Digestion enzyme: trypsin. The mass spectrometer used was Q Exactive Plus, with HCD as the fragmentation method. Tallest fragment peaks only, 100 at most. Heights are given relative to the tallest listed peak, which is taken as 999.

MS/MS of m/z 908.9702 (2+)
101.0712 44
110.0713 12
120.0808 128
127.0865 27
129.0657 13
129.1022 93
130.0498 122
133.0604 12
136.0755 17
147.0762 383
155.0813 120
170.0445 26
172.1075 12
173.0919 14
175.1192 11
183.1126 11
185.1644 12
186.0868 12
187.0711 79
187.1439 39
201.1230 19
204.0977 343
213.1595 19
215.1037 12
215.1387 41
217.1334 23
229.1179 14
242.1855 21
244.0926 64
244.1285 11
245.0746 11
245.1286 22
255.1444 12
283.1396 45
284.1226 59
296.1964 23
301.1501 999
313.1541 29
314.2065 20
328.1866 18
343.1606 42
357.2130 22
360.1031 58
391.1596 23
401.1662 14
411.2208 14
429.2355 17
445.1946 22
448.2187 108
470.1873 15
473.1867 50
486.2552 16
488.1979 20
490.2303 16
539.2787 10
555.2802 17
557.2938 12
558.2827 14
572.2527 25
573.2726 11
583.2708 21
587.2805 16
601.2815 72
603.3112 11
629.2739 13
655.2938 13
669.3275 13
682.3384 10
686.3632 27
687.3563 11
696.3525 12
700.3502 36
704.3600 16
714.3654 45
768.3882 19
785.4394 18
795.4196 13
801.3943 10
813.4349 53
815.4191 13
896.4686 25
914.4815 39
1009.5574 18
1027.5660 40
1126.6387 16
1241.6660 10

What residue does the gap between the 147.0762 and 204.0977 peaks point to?
Gap: 57.0215 | Match: glycine (G) | Residue mass: 57.0215

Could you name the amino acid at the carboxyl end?
That is glutamine (Q).

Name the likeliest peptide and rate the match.
IKDEDIVTLVDQFPGQ, probability 99%

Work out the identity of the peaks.
101.0712 Imm-Q, 120.0808 Imm-F, 127.0865 int PG-28, 129.0657 y1-18, 130.0498 y1-17, 147.0762 y1, 155.0813 int PG, 183.1126 int VT-18, 185.1644 int IV-28, 186.0868 y2-18, 187.0711 y2-17, 187.1439 int TL-28, 201.1230 int VT, 204.0977 y2, 213.1595 int IV, 215.1037 int VD, 215.1387 int TL, 217.1334 int FP-28, 229.1179 int DI, 242.1855 b2, 244.0926 int DQ, 244.1285 int KD, 245.0746 int DE, 245.1286 int FP, 283.1396 y3-18, 284.1226 y3-17, 296.1964 int IVT-18, 301.1501 y3, 314.2065 int IVT, 328.1866 int DIV, 343.1606 int VDQ, 357.2130 b3, 360.1031 int DED, 391.1596 int DQF, 429.2355 int DIVT, 448.2187 y4, 473.1867 int DEDI, 486.2552 b4, 488.1979 int KDED, 490.2303 int VDQF, 583.2708 b5-18, 601.2815 b5, 696.3525 b6-18, 714.3654 b6, 785.4394 a7, 795.4196 b7-18, 813.4349 b7, 896.4686 b8-18, 914.4815 b8, 1009.5574 b9-18, 1027.5660 b9, 1126.6387 b10, 1241.6660 b11